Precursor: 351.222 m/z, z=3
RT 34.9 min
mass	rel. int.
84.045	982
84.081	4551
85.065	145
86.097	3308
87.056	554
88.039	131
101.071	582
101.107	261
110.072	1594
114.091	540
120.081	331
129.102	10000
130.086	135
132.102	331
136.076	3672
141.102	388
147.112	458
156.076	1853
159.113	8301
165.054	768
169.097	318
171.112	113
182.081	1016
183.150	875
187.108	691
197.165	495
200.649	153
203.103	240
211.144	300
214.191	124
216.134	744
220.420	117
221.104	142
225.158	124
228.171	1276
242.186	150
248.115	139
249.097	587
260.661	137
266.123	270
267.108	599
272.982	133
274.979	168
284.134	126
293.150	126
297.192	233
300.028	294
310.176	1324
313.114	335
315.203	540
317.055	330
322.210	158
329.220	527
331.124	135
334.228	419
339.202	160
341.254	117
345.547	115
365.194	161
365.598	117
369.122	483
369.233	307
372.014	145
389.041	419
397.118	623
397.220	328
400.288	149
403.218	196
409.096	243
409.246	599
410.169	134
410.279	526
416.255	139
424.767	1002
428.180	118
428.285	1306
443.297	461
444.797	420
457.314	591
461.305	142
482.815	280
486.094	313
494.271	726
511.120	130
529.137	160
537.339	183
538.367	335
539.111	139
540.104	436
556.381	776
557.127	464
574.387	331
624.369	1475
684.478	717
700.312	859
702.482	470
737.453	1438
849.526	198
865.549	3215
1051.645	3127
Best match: SVKISKVKY
Estimated confidence: very strong, 99%
Formula: C49H86N12O13; Matched intensity: 52%; Cleavages seen: 8 of 8; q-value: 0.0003; Protein match: Coatomer subunit alpha (COPA, P53621); Position in protein: 485-493; Organism: Homo sapiens; Observed mass: 1050.644 Da; Residues whose order the peaks leave open: none
Ion assignments: 84.081 immonium K-NH3, 86.097 immonium L/I, 101.107 immonium K, 136.076 immonium Y, 159.113 a2, 169.097 b2-H2O, 182.081 y1, 187.108 b2, 260.661 y4-NH3++, 293.150 y2-NH3, 297.192 b3-H2O, 310.176 y2, 315.203 b3, 322.210 b6++, 329.220 int KIS, 341.254 int VKI, 345.547 prec-NH3+++, 369.233 y6++, 400.288 a4, 409.246 y3, 410.279 b4-H2O, 424.767 y7-NH3++, 428.285 b4, 443.297 int SKVK, 457.314 int KISK, 482.815 y8++, 537.339 y4, 624.369 y5, 737.453 y6, 865.549 y7, 1051.645 prec

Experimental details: Species sampled: Homo sapiens. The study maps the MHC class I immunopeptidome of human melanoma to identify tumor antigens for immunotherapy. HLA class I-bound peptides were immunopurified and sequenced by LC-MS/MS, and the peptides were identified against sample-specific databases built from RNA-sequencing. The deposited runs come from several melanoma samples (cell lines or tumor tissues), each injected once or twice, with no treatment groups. Sample conditions: extract: MHC class I immunoprecipitated peptides. The spectra come from peptides that were not subjected to protease digestion. Mass spectrometer: orbitrap.